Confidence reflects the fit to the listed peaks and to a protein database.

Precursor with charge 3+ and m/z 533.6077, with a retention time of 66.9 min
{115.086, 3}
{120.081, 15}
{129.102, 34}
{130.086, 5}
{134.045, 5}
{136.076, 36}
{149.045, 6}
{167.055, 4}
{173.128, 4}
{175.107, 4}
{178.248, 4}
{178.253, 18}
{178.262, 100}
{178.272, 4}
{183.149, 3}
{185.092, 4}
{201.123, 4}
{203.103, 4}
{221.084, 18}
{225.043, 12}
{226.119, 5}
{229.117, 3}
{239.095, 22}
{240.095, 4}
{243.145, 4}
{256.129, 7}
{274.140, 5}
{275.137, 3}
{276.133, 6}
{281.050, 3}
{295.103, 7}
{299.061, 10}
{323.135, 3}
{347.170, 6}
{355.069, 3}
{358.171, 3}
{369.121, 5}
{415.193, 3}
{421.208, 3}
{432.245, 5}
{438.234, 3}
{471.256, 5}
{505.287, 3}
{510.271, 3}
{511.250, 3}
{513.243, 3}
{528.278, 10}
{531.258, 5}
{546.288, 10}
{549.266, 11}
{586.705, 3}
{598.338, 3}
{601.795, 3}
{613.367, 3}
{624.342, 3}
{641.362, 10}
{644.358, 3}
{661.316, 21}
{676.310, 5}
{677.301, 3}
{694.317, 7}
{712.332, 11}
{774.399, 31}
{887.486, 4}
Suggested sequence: TTAFQYIIDNKGID
Posterior probability: 99%
Alternative assignments: none close
Formula: C72H111N17O24; Calculated monoisotopic mass: 1597.7988 Da; Explained intensity: 39%; Backbone bonds with an ion: 10 of 13; Source protein: Cathepsin S (CTSS, P25774); Protein positions: 186-199; Taxon: Homo sapiens; Observed mass: 1597.801 Da
Peak assignments: {"134.045": "y1", "432.245": "y4", "546.288": "y5", "661.316": "y6", "774.399": "y7", "887.486": "y8", "203.103": "b2", "274.140": "b3", "421.208": "b4", "549.266": "b5", "712.332": "b6", "229.117": "y2-18", "528.278": "y5-18", "185.092": "b2-18", "256.129": "b3-18", "531.258": "b5-18", "694.317": "b6-18", "175.107": "a2", "347.170": "internal AFQ", "358.171": "internal DNK", "415.193": "internal DNKG", "471.256": "internal IDNK", "120.081": "immonium F", "136.076": "immonium Y"}

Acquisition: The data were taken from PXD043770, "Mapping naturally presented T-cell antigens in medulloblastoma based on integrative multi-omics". The origin of the sample is Homo sapiens. Sample conditions: material: brain tumor tissue; clinical group: medulloblastoma; extract: HLA class II immunoprecipitation (Tü39 and L243). Note that the peptides were measured with no protease digestion. Instrument: Orbitrap Fusion Lumos (fragmentation by HCD).